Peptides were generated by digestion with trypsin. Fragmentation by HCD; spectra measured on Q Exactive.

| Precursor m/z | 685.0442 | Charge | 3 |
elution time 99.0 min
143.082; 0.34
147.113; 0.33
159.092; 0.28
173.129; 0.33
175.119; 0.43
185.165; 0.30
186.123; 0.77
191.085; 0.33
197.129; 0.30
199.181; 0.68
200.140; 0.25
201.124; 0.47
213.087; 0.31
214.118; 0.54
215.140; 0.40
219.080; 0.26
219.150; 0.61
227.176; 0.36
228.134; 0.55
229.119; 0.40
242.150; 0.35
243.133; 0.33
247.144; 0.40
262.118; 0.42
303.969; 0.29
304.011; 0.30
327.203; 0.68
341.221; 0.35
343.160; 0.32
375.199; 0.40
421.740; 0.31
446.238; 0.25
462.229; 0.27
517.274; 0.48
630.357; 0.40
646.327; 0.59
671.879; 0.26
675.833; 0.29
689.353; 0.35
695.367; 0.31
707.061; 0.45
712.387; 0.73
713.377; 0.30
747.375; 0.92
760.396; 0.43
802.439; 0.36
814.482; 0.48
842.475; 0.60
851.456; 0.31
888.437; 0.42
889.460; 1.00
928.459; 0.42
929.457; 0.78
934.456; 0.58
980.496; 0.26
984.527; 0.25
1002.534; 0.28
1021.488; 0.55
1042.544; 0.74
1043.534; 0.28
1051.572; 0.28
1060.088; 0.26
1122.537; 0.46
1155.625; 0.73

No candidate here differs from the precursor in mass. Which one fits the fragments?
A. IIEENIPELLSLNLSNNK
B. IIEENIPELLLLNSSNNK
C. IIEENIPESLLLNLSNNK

A. The matched b and y ions number 9 for A, 7 for B and 7 for C.

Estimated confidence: 99%
Fragment ions:
147.113  y1 +K
375.199  y3 +NN
462.229  y4 +S
689.353  y6 +NL
802.439  y7 +L
889.460  y8 +S
227.176  b2 +II
712.387  b6
1051.572  b9 +PEL
695.367  b6-NH3
199.181  a2